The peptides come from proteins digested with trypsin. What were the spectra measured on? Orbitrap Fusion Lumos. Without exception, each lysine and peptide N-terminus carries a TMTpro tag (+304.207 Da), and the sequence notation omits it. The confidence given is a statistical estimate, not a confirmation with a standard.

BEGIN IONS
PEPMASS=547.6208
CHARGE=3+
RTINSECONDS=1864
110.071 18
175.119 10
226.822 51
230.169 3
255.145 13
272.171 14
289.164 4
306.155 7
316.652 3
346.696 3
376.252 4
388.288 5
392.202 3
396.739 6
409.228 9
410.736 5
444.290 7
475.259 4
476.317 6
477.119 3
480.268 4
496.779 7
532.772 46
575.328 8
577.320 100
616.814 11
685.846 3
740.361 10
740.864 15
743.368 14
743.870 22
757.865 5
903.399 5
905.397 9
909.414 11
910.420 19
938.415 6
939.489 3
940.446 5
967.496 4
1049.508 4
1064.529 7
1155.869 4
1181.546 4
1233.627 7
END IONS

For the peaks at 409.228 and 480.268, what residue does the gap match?
The gap amounts to 71.040; the matching residue is alanine (A) at residue mass 71.037.

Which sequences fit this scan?
RMVEEDPAHPR
Confidence: near certain

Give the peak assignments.
ion	m/z
Imm-H	110.071
y1+	175.119
y2-NH3+	255.145
y2+	272.171
y5++	289.164
int(PAH)	306.155
y3-NH3+	392.202
y3+	409.228
b4++	410.736
b5++	475.259
y4+	480.268
b6++	532.772
b2-NH3+	575.328
y5+	577.320
b8++	616.814
y9+	1049.508
b6+	1064.529

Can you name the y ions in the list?
y1, y2, y3, y4, y5 and y9.

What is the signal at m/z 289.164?
The signal at m/z 289.164 corresponds to y5++, namely the last 5 residues (PAHPR), charge 2+.